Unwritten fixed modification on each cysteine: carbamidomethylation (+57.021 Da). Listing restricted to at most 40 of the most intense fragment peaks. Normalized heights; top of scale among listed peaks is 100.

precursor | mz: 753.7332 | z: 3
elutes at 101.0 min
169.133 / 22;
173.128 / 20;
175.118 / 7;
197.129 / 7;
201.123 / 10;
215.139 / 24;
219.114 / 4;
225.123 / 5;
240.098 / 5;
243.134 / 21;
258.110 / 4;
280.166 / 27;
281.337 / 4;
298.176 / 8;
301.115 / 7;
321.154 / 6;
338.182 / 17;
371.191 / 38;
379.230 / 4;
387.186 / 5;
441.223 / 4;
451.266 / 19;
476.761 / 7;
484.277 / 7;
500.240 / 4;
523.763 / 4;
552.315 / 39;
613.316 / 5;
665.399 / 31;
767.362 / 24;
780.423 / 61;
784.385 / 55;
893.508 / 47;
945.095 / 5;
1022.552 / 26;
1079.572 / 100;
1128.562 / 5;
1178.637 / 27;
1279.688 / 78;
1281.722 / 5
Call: IEQIEGNPVTVGEIDITLYR - 99%
Formula: C100H163N25O34
Precursor mass error: -0.7 ppm
Share of listed intensity explained: 94%
Bond coverage: 16 of 19
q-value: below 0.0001
Source protein: Bifunctional protein PyrR (pyrR, P39765)
Protein positions: 54-73
Taxon: Bacillus subtilis
Neutral mass: 2258.178 Da
Marked peaks: 169.13 = int PV-CO, 173.13 = int VT-CO, 175.12 = y1, 197.13 = int PV, 201.12 = int VT, 215.14 = a2, 225.12 = b2-H2O, 240.10 = int EQ-H2O, 243.13 = b2, 258.11 = int EQ, 280.17 = int PVT-H2O, 298.18 = int PVT, 301.12 = int EGN, 321.15 = y2-NH3, 338.18 = y2, 371.19 = b3, 387.19 = int TVGE, 451.27 = y3, 484.28 = b4, 552.32 = y4, 613.32 = b5, 665.40 = y5, 767.36 = b7-NH3, 780.42 = y6, 784.39 = b7, 893.51 = y7, 1022.55 = y8, 1079.57 = y9, 1178.64 = y10, 1279.69 = y11

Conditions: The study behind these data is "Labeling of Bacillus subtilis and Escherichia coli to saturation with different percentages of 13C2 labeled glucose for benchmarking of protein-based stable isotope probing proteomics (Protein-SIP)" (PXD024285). Species in the dataset: Escherichia coli and Bacillus subtilis subsp. subtilis 6051-HGW. The sample: strain: ATCC 6051; material: cells; medium: Bacillus minimal medium with glucose; treatment: glucose-2-13C labeling; dose: 0% 13C2 glucose (natural abundance). Enzymatic digestion was performed using trypsin. For these measurements the instrument was Q Exactive Plus and fragmentation was done by HCD.